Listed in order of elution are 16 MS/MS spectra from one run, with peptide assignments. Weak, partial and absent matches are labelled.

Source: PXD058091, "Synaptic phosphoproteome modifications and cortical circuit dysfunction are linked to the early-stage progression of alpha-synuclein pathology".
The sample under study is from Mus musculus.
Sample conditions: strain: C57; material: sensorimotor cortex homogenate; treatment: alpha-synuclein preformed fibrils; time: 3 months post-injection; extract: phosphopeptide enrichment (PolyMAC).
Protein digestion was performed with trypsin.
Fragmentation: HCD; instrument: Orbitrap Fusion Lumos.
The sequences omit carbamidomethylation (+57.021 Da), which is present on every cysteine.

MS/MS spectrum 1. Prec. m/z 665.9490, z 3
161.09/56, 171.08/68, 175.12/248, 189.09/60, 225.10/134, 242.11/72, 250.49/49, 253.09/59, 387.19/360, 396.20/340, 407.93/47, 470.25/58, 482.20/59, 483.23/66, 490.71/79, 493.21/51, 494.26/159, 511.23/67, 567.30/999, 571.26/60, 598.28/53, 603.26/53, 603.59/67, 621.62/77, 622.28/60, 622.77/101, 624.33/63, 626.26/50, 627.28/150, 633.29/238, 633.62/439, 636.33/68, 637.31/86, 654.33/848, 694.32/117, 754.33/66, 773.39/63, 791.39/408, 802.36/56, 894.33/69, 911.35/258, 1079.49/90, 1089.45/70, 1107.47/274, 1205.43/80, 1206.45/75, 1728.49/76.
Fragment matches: 175.12: y1+ +R, 470.25: y4+ +SAH, 567.30: y5+ +P, 654.33: y6+ +S, 791.39: y7+ +H, 396.20: y7++, 494.26: y9++ +PV, 603.26: y16+++, 189.09: b2+ +ST, 511.23: b5+ +ANH, 636.33: y6-H2O+, 637.31: y6-NH3+, 773.39: y7-H2O+, 387.19: y7-H2O++, 694.32: y13-H3PO4++, 171.08: b2-H2O+, 242.11: b3-H2O+, 493.21: b5-H2O+, 1107.47: b11-H3PO4+, 622.77: b12-H3PO4++, 161.09: a2+, 483.23: a5+, 633.29: precursor-H3PO4+++, 225.10: internal HS, 253.09: internal HD, 603.59: y16+++ isotope, 633.62: precursor-H3PO4+++ isotope
Putative peptide: STANHDSES[+79.9663]PVHSPSAHR (leaning); else STANHDS[+79.9663]ESPVHSPSAHR (doubtful)
The peaks do not settle the modification site.
Taxon: Mus musculus
Measured neutral mass: 1994.825 Da

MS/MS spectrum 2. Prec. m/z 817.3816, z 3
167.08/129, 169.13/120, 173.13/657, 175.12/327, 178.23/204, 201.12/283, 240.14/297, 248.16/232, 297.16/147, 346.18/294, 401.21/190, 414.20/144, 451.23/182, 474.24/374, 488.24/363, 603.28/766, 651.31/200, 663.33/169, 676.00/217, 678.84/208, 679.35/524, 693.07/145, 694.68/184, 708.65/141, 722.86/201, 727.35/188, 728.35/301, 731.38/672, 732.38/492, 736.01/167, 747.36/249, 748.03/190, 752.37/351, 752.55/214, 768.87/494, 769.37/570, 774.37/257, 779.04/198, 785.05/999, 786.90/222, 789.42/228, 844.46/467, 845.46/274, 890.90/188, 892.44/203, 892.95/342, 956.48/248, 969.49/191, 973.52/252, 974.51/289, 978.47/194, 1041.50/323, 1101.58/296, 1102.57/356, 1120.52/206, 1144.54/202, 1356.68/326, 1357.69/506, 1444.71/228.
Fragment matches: 175.12: y1+ +R, 346.18: y3+ +GN, 474.24: y4+ +Q, 603.28: y5+ +E, 731.38: y6+ +K, 844.46: y7+ +L, 973.52: y8+ +E, 1101.58: y9+ +Q, 1356.68: y12+ +PSA, 678.84: y12++, 892.44: y16++, 956.48: y8-NH3+, 1357.69: y12+ isotope
Putative peptide: LGTGGGGS[+79.9663]PDKSPSAQELKEQGNR (leaning); else LGT[+79.9663]GGGGSPDKSPSAQELKEQGNR (doubtful); else LGTGGGGSPDKS[+79.9663]PSAQELKEQGNR (doubtful)
The peaks do not settle the modification site.
Taxon: Mus musculus
Measured neutral mass: 2449.123 Da

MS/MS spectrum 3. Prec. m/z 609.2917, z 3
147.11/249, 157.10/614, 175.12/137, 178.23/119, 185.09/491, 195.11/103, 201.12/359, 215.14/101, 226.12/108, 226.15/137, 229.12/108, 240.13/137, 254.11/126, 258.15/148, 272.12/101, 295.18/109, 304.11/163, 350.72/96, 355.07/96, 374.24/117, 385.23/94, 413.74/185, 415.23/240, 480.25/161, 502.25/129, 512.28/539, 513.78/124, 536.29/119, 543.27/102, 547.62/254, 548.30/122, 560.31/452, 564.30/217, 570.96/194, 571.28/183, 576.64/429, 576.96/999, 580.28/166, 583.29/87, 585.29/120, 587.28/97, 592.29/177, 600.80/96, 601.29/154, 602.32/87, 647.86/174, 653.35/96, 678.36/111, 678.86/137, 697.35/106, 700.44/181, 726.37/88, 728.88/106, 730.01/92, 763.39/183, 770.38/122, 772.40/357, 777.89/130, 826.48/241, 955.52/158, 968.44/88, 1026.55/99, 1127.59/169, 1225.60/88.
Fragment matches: 147.11: y1+ +K, 374.24: y3+ +VQ, 700.44: y6+ +PTK, 350.72: y6++, 1225.60: y11+, 777.89: y14++ +TDI, 580.28: y16+++ +PS, 185.09: b2+ +SP, 272.12: b3+ +S, 601.29: b6+ +TDI, 258.15: y2-NH3+, 385.23: y7-H3PO4++, 826.48: y8-H3PO4+, 413.74: y8-H3PO4++, 955.52: y9-H3PO4+, 1026.55: y10-H3PO4+, 513.78: y10-H3PO4++, 1127.59: y11-H3PO4+, 564.30: y11-H3PO4++, 678.36: y13-H3PO4++, 728.88: y14-H3PO4++, 772.40: y15-H3PO4++, 254.11: b3-H2O+, 157.10: a2+, 576.64: precursor-H3PO4+++, 201.12: internal DI-CO, 215.14: internal IT, 229.12: internal DI, 304.11: internal STD, 678.86: y13-H3PO4++ isotope
Putative peptide: SPSTDITAEGS[+79.9663]PTKVQK (confident)
Backbone bonds with an ion: 7 of 16
Taxon: Mus musculus
Measured neutral mass: 1824.853 Da

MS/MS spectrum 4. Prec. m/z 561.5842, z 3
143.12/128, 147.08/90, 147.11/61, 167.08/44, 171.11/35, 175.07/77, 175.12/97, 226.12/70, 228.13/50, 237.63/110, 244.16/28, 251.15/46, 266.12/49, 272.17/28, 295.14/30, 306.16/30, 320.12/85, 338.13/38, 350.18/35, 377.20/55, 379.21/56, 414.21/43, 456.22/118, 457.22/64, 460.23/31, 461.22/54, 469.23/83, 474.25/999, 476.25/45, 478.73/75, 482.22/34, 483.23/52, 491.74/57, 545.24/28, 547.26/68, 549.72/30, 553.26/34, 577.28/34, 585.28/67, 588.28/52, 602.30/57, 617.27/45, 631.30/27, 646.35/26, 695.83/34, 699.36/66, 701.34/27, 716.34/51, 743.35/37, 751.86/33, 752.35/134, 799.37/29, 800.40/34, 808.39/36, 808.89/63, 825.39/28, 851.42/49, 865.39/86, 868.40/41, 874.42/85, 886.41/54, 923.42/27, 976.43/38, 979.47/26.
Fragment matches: 175.12: y1+ +R, 306.16: y2+ +M, 377.20: y3+ +A, 474.25: y4+ +P, 237.63: y4++, 602.30: y5+ +Q, 699.36: y6+ +P, 350.18: y6++, 175.07: b2+ +SS, 338.13: b3+ +Y, 588.28: b5+ +LH, 716.34: b6+ +Q, 457.22: y4-NH3+, 585.28: y5-NH3+, 320.12: b3-H2O+, 799.37: b7-H2O+, 886.41: b8-H3PO4+, 147.08: a2+, 226.12: internal PQ, 251.15: internal LH, 266.12: internal HQ, 379.21: internal LHQ, 414.21: internal YLH
Putative peptide: SSYLHQTS[+79.9663]PQPAMR (leaning); else SSYLHQT[+79.9663]SPQPAMR (doubtful)
The peaks do not settle the modification site.
Taxon: Mus musculus
Measured neutral mass: 1681.731 Da

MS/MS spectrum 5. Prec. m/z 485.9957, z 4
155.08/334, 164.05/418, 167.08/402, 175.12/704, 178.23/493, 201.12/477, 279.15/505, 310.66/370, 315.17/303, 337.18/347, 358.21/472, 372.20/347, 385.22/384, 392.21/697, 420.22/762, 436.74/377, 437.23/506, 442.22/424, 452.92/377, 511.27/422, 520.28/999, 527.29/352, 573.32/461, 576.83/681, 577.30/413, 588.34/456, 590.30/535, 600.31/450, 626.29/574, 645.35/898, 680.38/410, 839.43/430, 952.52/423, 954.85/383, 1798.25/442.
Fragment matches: 392.21: y4+, 588.34: y6+ +PV, 645.35: y7+ +G, 839.43: y9+ +GH, 420.22: y9++, 952.52: y10+ +L, 520.28: y11++ +S, 576.83: y12++ +L, 511.27: y11-H2O++, 310.66: b6-H3PO4++
Putative peptide: KTHSS[+79.9663]PALSLGHGPVTGSK (tentative); else KTHS[+79.9663]SPALSLGHGPVTGSK (doubtful); else KT[+79.9663]HSSPALSLGHGPVTGSK (doubtful)
The peaks do not settle the modification site.
Taxon: Mus musculus
Measured neutral mass: 1939.954 Da

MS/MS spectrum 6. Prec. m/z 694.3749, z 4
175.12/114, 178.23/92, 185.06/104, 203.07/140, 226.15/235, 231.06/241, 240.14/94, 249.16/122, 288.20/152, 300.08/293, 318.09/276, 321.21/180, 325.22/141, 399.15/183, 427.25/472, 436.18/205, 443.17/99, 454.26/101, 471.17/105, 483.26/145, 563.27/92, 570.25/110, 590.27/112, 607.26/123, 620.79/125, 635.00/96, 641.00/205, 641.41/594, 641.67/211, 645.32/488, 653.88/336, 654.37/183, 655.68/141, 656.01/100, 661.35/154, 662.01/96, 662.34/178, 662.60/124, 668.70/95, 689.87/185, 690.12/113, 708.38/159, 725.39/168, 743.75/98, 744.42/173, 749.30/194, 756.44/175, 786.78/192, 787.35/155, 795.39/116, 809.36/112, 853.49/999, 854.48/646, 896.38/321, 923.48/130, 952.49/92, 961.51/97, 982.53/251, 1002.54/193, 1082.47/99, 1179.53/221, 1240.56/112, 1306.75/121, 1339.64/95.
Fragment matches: 641.41: y5+, 321.21: y5++, 756.44: y6+ +D, 853.49: y7+ +P, 427.25: y7++, 982.53: y8+ +E, 1306.75: y11+ +PVK, 653.88: y11++, 1002.54: y17++, 668.70: y17+++, 743.75: y19+++ +PK, 231.06: b2+ +DD, 318.09: b3+ +S, 563.27: b10++, 1240.56: b11+ +D, 620.79: b11++, 1339.64: b12+ +V, 641.00: b17+++, 300.08: b3-H2O+, 399.15: b4-H2O+, 952.49: b17-NH3++, 203.07: a2+, 689.87: precursor-NH3++++, 226.15: internal KP, 325.22: internal VKP, 454.26: internal PVKE, 471.17: internal PEED, 690.12: precursor-NH3++++ isotope
Putative peptide: DDSVKPKPEEDVKPVKEPDIRPQK via the M+1 peak (fairly confident)
Backbone bonds with an ion: 12 of 23
Measured neutral mass: 2773.470 Da (M+1 peak)

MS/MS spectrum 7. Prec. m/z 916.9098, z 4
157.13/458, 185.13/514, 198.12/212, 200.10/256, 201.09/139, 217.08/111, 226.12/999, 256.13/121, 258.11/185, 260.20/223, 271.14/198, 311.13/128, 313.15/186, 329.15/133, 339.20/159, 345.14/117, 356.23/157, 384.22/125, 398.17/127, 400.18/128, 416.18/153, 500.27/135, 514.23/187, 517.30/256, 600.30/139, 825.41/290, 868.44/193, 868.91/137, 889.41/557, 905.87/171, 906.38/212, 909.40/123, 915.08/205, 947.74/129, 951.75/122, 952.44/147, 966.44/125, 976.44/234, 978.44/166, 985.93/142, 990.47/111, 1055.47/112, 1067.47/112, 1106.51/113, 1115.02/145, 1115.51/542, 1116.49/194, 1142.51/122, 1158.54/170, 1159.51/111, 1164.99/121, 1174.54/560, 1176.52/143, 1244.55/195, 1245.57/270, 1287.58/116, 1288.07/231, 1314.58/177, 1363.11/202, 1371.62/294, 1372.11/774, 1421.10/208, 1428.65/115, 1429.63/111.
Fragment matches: 260.20: y2+ +LK, 517.30: y4+ +QE, 889.41: y7+ +PCD, 976.44: y8+ +S, 1174.54: y10+ +PT, 1245.57: y11+ +A, 514.23: y13+++ +KS[+79.9663], 185.13: b2+ +LA, 384.22: b5+ +AGA, 600.30: b7+ +ES, 825.41: b9+ +PQ, 500.27: y4-NH3+, 1115.02: y20-H3PO4++, 1287.58: y24-H3PO4++, 1371.62: y26-H3PO4++, 157.13: a2+, 356.23: a5+, 200.10: internal AAG, 256.13: internal PAS, 258.11: internal GAE, 271.14: internal AAGA, 313.15: internal SPQ, 329.15: internal AGAE, 345.14: internal GAES, 1372.11: y26-H3PO4++ isotope
Putative peptide: LAAGAESPQPASGNSPSEDDRSKS[+79.9663]APTSPCDQELK (tentative); else LAAGAESPQPASGNSPS[+79.9663]EDDRSKSAPTSPCDQELK (doubtful); else LAAGAESPQPASGNS[+79.9663]PSEDDRSKSAPTSPCDQELK (doubtful); else LAAGAESPQPASGNSPSEDDRS[+79.9663]KSAPTSPCDQELK (doubtful)
The peaks do not settle the modification site.
Taxon: Mus musculus
Measured neutral mass: 3663.610 Da

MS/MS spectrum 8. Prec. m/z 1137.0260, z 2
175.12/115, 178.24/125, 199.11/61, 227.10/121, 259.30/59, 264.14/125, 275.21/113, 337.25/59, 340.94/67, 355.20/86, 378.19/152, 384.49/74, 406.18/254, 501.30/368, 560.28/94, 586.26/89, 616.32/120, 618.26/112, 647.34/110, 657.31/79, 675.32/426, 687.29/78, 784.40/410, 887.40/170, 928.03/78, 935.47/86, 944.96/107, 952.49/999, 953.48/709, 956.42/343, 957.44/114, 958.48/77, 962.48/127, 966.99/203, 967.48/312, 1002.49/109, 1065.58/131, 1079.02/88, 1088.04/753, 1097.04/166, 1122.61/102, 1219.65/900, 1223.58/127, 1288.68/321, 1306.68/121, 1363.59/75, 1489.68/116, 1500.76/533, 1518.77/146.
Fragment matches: 175.12: y1+ +R, 616.32: y5+, 784.40: y7+ +PA, 952.49: y9+ +PA, 1065.58: y10+ +L, 1122.61: y11+ +G, 1219.65: y12+ +P, 675.32: b8+, 887.40: b10+ +PD, 935.47: y9-NH3+, 1288.68: y13-H3PO4+, 1500.76: y15-H3PO4+, 953.48: y20-H3PO4++, 657.31: b8-H2O+, 956.42: b11-H3PO4+, 1223.58: b14-H3PO4+, 1088.04: precursor-H3PO4++, 199.11: internal PT, 406.18: internal PGGGH
Putative peptide: APTPGGGHPDS[+79.9663]PGLPAPAGQQQR (fairly confident)
Backbone bonds with an ion: 9 of 22
Taxon: Mus musculus
Measured neutral mass: 2272.037 Da

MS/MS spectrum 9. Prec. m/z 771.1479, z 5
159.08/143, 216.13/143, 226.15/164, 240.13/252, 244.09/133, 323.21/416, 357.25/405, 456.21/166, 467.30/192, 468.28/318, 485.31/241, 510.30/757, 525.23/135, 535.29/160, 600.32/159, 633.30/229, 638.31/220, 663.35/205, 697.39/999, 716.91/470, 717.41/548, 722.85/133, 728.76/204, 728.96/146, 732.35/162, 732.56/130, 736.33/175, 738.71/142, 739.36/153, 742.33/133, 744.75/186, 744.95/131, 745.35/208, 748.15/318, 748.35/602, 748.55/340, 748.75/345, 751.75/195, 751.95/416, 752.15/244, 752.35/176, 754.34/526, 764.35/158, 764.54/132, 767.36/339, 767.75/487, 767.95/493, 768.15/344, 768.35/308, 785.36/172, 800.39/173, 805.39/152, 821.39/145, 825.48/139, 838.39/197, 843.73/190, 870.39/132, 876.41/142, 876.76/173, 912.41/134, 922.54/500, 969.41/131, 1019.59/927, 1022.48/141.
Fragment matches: 357.25: y3+ +PLK, 485.31: y4+ +Q, 697.39: y6+ +PD, 825.48: y7+ +K, 922.54: y8+ +P, 1019.59: y9+ +P, 510.30: y9++, 716.91: y13++, 467.30: y4-H2O+, 468.28: y4-NH3+, 456.21: b4-H2O+, 969.41: b16-H2O++, 767.75: precursor-NH3^5, 323.21: internal KPP, 535.29: internal PPKPD, 663.35: internal PPKPDQ, 717.41: y13++ isotope, 767.95: precursor-NH3^5 isotope, 768.15: precursor-NH3^5 2nd isotope, 768.35: precursor-NH3^5 3rd isotope
Putative peptide: ESEKS[+79.9663]LENETLNKEEDCHS[+79.9663]PTSKPPKPDQPLK (doubtful); else ES[+79.9663]EKSLENETLNKEEDCHS[+79.9663]PTSKPPKPDQPLK (doubtful); else ESEKS[+79.9663]LENET[+79.9663]LNKEEDCHSPTSKPPKPDQPLK (doubtful); else ES[+79.9663]EKSLENET[+79.9663]LNKEEDCHSPTSKPPKPDQPLK (doubtful)
The peaks do not settle the modification site.
Measured neutral mass: 3850.703 Da

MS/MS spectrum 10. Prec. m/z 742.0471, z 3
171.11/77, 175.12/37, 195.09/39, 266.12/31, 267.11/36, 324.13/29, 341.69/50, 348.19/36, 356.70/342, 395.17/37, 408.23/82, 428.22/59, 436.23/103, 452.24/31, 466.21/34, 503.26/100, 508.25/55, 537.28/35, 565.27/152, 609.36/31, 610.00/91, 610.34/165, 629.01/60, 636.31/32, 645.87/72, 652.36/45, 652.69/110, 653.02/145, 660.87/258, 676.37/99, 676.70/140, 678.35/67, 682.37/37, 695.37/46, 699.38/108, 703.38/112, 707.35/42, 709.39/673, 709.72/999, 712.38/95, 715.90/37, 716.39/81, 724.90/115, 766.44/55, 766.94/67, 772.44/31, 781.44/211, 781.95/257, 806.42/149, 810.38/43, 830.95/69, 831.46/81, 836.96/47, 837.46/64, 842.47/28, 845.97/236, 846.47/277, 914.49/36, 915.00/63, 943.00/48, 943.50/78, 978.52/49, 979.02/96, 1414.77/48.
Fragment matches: 175.12: y1+ +R, 171.11: b2+ +VA, 436.23: b5+ +AGH, 565.27: b6+ +E, 678.35: b7+ +L, 806.42: b8+ +Q, 452.24: b9++ +P, 1414.77: b14+, 428.22: y4-H3PO4+, 712.38: y6-H3PO4+, 356.70: y6-H3PO4++, 660.87: y12-H3PO4++, 724.90: y13-H3PO4++, 781.44: y14-H3PO4++, 845.97: y15-H3PO4++, 914.49: y16-H3PO4++, 943.00: y17-H3PO4++, 978.52: y18-H3PO4++, 408.23: a5+, 537.28: a6+, 709.39: precursor-H3PO4+++, 195.09: internal GH, 266.12: internal AGH, 267.11: internal HE, 324.13: internal GHE, 395.17: internal AGHE, 508.25: internal HELQ, 609.36: internal PLAIVD, 709.72: precursor-H3PO4+++ isotope, 781.95: y14-H3PO4++ isotope, 846.47: y15-H3PO4++ isotope, 915.00: y16-H3PO4++ isotope, 943.50: y17-H3PO4++ isotope, 979.02: y18-H3PO4++ isotope
Putative peptide: VAAGHELQPLAIVDQRPS[+79.9663]SR (tentative); else VAAGHELQPLAIVDQRPSS[+79.9663]R (tentative)
The peaks do not settle the modification site.
Taxon: Mus musculus
Measured neutral mass: 2223.119 Da

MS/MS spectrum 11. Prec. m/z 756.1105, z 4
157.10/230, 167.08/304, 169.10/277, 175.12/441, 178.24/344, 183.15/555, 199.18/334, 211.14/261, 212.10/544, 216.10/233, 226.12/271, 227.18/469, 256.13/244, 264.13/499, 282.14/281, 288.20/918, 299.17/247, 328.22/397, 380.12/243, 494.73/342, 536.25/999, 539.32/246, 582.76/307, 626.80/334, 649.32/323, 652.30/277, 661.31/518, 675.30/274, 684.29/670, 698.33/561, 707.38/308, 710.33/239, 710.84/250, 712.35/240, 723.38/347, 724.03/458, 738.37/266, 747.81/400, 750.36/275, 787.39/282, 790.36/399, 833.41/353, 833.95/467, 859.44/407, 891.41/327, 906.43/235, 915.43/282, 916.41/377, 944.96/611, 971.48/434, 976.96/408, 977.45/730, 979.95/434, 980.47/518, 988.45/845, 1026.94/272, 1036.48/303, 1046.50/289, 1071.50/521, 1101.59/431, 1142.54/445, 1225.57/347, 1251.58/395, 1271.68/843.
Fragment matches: 175.12: y1+ +R, 288.20: y2+ +L, 661.31: y5+ +EED, 790.36: y6+ +E, 891.41: y7+ +T, 988.45: y8+ +P, 494.73: y8++, 684.29: y11++ +PTT[+79.9663], 227.18: b2+ +LL, 328.22: b3+ +T, 539.32: b5+ +PN, 1071.50: y9-H3PO4+, 536.25: y9-H3PO4++, 199.18: a2+, 256.13: internal SPA, 380.12: internal PTT[+79.9663]
Putative peptide: LLTPNPGYGTQVGTSPAPTT[+79.9663]PTEEEDLR (fairly confident)
Backbone bonds with an ion: 10 of 27
Taxon: Mus musculus
Measured neutral mass: 3020.413 Da

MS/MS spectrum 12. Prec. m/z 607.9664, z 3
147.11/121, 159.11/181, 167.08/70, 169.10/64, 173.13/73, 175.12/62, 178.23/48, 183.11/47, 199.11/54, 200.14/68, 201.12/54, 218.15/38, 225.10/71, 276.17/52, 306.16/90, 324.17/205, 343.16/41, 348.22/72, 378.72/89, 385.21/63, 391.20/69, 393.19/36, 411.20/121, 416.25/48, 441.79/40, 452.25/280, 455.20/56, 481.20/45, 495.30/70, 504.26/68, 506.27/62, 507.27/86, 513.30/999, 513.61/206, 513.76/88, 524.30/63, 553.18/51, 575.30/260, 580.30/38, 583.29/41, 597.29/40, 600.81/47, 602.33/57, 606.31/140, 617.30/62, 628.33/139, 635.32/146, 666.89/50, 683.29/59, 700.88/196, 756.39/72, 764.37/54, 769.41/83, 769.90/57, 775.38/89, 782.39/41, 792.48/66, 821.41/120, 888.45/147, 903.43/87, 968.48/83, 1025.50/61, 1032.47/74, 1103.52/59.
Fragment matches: 147.11: y1+ +K, 218.15: y2+ +A, 416.25: y4+ +PT, 513.30: y5+ +P, 628.33: y6+ +D, 378.72: y7++ +K, 452.25: y8++ +F, 324.17: b3+ +SVH, 411.20: b4+ +S, 200.14: y2-H2O+, 201.12: y2-NH3+, 495.30: y5-H2O+, 600.81: y11-H3PO4++, 700.88: y13-H3PO4++, 769.41: y14-H3PO4++, 169.10: b2-H2O+, 306.16: b3-H2O+, 393.19: b4-H2O+, 506.27: b5-H2O+, 821.41: b8-H3PO4+, 968.48: b9-H3PO4+, 606.31: b11-H3PO4++, 159.11: a2+, 575.30: precursor-H3PO4+++, 199.11: internal PT, 225.10: internal HS, 276.17: internal FK, 391.20: internal DFK, 481.20: internal SLIS[+79.9663]
Putative peptide: SVHSLIS[+79.9663]DFKDPPTAK (confident)
Backbone bonds with an ion: 9 of 15
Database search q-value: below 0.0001
Taxon: Mus musculus
Measured neutral mass: 1820.877 Da

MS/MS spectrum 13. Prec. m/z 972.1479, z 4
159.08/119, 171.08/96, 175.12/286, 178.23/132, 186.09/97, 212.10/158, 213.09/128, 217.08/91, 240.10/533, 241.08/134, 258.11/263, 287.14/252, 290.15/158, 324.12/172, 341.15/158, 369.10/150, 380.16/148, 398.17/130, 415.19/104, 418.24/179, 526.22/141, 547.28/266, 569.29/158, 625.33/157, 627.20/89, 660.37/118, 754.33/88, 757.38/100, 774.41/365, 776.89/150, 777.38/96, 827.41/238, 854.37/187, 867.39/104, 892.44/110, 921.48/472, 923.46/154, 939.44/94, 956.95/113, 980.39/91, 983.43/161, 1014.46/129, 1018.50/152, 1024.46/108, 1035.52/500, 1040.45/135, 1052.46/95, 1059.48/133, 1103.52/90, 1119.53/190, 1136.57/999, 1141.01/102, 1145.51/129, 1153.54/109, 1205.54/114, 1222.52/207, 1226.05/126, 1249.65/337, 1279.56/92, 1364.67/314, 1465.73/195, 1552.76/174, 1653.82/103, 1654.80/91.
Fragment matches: 175.12: y1+ +R, 290.15: y2+ +D, 418.24: y3+ +K, 547.28: y4+ +E, 660.37: y5+ +L, 774.41: y6+ +N, 921.48: y7+ +F, 1035.52: y8+ +N, 1136.57: y9+ +T, 1249.65: y10+ +I, 625.33: y10++, 1364.67: y11+ +D, 1465.73: y12+ +T, 1552.76: y13+ +S, 776.89: y13++, 1653.82: y14+ +T, 827.41: y14++, 258.11: b2+ +EQ, 757.38: y6-NH3+, 1018.50: y8-NH3+, 1119.53: y9-NH3+, 240.10: b2-H2O+, 241.08: b2-NH3+, 341.15: b3-H2O+, 398.17: b4-H2O+, 526.22: b5-H2O+, 980.39: b9-H2O+, 1222.52: b11-H2O+, 1279.56: b12-H2O+, 159.08: internal TG, 186.09: internal GQ, 217.08: internal TD, 287.14: internal QTG, 415.19: internal QTGQ
Putative peptide: EQTGQMADHLEGLS[+79.9663]S[+79.9663]DDEETSTDITNFNLEKDR (leaning); else EQT[+79.9663]GQMADHLEGLS[+79.9663]SDDEETSTDITNFNLEKDR (doubtful); else EQT[+79.9663]GQMADHLEGLSS[+79.9663]DDEETSTDITNFNLEKDR (doubtful)
The peaks do not settle the modification site.
Taxon: Mus musculus
Measured neutral mass: 3884.562 Da

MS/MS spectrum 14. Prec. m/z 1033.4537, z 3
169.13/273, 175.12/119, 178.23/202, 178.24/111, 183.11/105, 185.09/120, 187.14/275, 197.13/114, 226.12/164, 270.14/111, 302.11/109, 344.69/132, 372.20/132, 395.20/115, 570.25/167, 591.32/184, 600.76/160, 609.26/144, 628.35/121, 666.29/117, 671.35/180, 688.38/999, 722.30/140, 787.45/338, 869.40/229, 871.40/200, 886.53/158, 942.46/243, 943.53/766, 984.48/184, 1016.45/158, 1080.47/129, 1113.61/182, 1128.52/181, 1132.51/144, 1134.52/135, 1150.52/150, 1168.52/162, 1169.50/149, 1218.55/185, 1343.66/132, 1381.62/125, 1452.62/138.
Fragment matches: 175.12: y1+ +R, 395.20: y3+ +GY, 591.32: y5+ +PV, 688.38: y6+ +P, 344.69: y6++, 787.45: y7+ +V, 886.53: y8+ +V, 943.53: y9+ +G, 372.20: b3+ +SQR, 671.35: y6-NH3+, 871.40: b8-H3PO4+, 984.48: b9-H3PO4+, 169.13: internal VP-CO, 197.13: internal VP
Putative peptide: SQRIS[+79.9663]DSDIS[+79.9663]DYEVDDGIGVVPPVGYR (doubtful); else SQRISDS[+79.9663]DIS[+79.9663]DYEVDDGIGVVPPVGYR (doubtful); else SQRIS[+79.9663]DSDISDY[+79.9663]EVDDGIGVVPPVGYR (doubtful); else SQRISDS[+79.9663]DISDY[+79.9663]EVDDGIGVVPPVGYR (doubtful)
The peaks do not settle the modification site.
Measured neutral mass: 3097.339 Da

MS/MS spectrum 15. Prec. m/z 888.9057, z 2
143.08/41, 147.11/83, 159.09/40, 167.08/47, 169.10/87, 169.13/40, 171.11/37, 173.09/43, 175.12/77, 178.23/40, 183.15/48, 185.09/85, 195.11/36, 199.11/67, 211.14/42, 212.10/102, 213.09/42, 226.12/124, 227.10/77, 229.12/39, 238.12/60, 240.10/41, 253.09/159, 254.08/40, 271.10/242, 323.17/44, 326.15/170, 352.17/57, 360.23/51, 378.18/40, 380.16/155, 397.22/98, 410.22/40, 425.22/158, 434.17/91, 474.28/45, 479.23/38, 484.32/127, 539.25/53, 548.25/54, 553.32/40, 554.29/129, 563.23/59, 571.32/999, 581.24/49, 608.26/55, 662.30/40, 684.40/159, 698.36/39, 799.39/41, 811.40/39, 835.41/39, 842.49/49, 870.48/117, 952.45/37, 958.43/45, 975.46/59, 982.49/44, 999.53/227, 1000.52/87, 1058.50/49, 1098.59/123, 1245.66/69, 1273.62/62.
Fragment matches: 147.11: y1+ +K, 360.23: y3+ +NV, 571.32: y5+ +PN, 684.40: y6+ +I, 870.48: y7+ +W, 999.53: y8+ +E, 1098.59: y9+ +V, 1245.66: y10+ +F, 554.29: y5-NH3+, 982.49: y8-NH3+, 271.10: b3-H3PO4+, 434.17: b4-H3PO4+, 581.24: b5-H3PO4+, 183.15: internal IP-CO, 211.14: internal IP, 212.10: internal PN, 229.12: internal VE, 326.15: internal PNN, 425.22: internal PNNV, 539.25: internal YFVE, 159.09: immonium W
Putative peptide: NS[+79.9663]SYFVEWIPNNVK (tentative); else NSS[+79.9663]YFVEWIPNNVK (tentative)
The peaks do not settle the modification site.
Measured neutral mass: 1775.797 Da

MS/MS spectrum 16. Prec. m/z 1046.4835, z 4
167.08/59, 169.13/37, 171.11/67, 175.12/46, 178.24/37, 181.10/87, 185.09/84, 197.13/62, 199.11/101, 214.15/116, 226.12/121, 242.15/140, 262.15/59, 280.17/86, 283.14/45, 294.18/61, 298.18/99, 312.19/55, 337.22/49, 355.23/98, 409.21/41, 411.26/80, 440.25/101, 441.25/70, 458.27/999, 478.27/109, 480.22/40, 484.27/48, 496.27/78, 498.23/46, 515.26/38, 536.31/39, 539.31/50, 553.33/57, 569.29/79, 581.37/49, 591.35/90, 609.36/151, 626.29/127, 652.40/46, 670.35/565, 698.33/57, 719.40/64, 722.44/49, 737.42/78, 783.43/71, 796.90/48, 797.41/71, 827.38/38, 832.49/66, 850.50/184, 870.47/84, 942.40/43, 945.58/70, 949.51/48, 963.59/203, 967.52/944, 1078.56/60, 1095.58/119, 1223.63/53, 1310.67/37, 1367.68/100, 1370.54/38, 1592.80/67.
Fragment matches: 175.12: y1+ +R, 262.15: y2+ +S, 458.27: y4+ +PV, 670.35: y6+ +PD, 783.43: y7+ +L, 870.47: y8+ +S, 967.52: y9+ +P, 484.27: y9++, 1095.58: y10+ +Q, 1223.63: y11+ +Q, 1310.67: y12+ +S, 1367.68: y13+ +G, 1592.80: y15+ +PQ, 796.90: y15++, 242.15: b2+ +QI, 355.23: b3+ +L, 553.33: b5+ +PT, 737.42: b7+ +PS, 850.50: b8+ +L, 963.59: b9+ +I, 441.25: y4-NH3+, 949.51: y9-H2O+, 1078.56: y10-NH3+, 337.22: b3-H2O+, 719.40: b7-H2O+, 832.49: b8-H2O+, 945.58: b9-H2O+, 214.15: a2+, 167.08: internal PS-H2O, 169.13: internal PV-CO, 171.11: internal PT-CO, 181.10: internal PT-H2O, 185.09: internal PS, 197.13: internal PV, 199.11: internal PT, 226.12: internal PQ, 280.17: internal PSL-H2O, 283.14: internal PQG, 294.18: internal LPT-H2O, 298.18: internal PSL, 312.19: internal LPT, 409.21: internal PDPV, 411.26: internal PSLI, 440.25: internal PTIQ, 496.27: internal PTPSL, 498.23: internal PQGSQ, 569.29: internal PTIQE, 609.36: internal PTPSLI, 626.29: internal PQGSQQ, 698.33: internal PTIQEE, 797.41: y15++ isotope
Putative peptide: QILPTPSLIPTIQEEEDS[+79.9663]DEDCPQGSQQPSLPDPVSR (tentative); else QILPTPSLIPT[+79.9663]IQEEEDSDEDCPQGSQQPSLPDPVSR (doubtful)
The peaks do not settle the modification site.
Taxon: Mus musculus
Measured neutral mass: 4181.905 Da